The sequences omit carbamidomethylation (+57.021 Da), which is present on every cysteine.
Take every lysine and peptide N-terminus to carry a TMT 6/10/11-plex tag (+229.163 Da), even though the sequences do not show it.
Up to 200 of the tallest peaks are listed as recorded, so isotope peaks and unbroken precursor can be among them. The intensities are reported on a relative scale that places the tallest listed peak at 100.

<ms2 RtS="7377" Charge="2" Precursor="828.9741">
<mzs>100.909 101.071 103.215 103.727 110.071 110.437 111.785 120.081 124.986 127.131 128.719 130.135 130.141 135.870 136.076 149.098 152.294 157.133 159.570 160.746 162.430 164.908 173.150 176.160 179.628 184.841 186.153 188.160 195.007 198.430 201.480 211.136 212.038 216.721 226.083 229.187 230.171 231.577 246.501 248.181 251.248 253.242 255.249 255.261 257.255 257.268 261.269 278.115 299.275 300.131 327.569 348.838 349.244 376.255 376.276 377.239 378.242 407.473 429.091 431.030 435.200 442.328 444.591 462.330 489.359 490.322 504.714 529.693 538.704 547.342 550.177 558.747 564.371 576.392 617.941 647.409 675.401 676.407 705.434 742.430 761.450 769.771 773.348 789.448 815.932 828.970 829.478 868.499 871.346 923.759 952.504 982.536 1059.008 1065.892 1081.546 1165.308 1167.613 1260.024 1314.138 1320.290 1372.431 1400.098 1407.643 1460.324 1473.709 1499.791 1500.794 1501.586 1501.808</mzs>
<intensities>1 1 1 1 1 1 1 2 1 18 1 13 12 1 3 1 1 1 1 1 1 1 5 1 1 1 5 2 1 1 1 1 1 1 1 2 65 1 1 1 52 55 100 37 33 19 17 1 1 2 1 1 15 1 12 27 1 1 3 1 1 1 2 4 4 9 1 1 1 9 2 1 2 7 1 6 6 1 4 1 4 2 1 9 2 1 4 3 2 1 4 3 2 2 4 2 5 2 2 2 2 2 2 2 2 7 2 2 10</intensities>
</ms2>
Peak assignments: 101.071 [immonium Q] | 120.081 [immonium F] | 127.131 [reporter] | 130.135 [reporter] | 130.141 [reporter] | 136.076 [immonium Y] | 230.171 [tag ion] | 300.131 [int(GQN)] | 349.244 [a1] | 376.276 [y1] | 377.239 [b1] | 378.242 [b1+i] | 462.330 [a2] | 489.359 [y2] | 490.322 [b2] | 547.342 [b3] | 576.392 [y3] | 647.409 [a4] | 675.401 [b4] | 676.407 [b4+i] | 705.434 [y4] | 761.450 [a5] | 789.448 [b5] | 828.970 [precursor^2] | 868.499 [y5] | 952.504 [b6] | 982.536 [y6] | 1081.546 [b7] | 1167.613 [y8]
Shortlist:
  FLGQNYESLK	secure
Mods: only the fixed ones
Theoretical neutral mass: 1655.9289 Da
Neutral mass: 1655.934 Da

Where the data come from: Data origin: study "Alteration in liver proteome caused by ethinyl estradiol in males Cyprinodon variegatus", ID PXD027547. Sample source (organism): Cyprinodon variegatus. Conditions of this sample: run type: fraction series; material: liver; sex: male; TMT mix: 5 ethinyl estradiol 100 ng/L pools and 5 solvent control (DMSO) pools; time: 7 days exposure. Digestion enzyme: trypsin. These spectra were measured on LTQ Orbitrap Elite.